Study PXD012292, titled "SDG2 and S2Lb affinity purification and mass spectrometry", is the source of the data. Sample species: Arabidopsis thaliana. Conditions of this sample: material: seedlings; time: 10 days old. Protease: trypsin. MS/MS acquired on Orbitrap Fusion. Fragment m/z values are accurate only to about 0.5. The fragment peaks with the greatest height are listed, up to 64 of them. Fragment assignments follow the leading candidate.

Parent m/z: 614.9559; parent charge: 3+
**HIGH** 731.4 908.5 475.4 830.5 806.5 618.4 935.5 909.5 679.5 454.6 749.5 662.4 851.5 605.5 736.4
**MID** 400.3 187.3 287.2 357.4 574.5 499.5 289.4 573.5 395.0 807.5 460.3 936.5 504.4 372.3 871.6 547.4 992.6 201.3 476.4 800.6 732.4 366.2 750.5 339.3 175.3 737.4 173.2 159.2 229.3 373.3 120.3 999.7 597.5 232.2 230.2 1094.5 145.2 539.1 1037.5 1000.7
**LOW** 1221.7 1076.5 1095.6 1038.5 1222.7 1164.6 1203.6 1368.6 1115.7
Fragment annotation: 175.3 is y1, 289.4 is y2, 145.2 is y2 2+, 475.4 is y3, 679.5 is y5, 736.4 is y6, 851.5 is y7, 908.5 is y8, 454.6 is y8 2+, 1037.5 is y9, 1094.5 is y10, 357.4 is b3, 504.4 is b4, 605.5 is b5, 662.4 is b6, 749.5 is b7, 806.5 is b8, 935.5 is b9, 992.6 is b10, 1164.6 is b12, 1221.7 is b13, 1368.6 is b14, 1076.5 is y10-H2O, 339.3 is b3-H2O, 731.4 is b7-H2O, 395.0 is b8-H2O 2+, 1203.6 is b13-H2O, 120.3 is immonium F, 159.2 is immonium W, 476.4 is y3 isotope, 737.4 is y6 isotope, 750.5 is b7 isotope, 807.5 is b8 isotope, 909.5 is y8 isotope, 936.5 is b9 isotope, 1038.5 is y9 isotope, 1095.6 is y10 isotope, 1222.7 is b13 isotope
Candidates, best first:
- RLSFTGSGEGN[Deamidated]GGFWNR, 95%
Calculated mass: 1841.8445 Da
Error: +0.7 ppm
Neutral mass: 1841.846 Da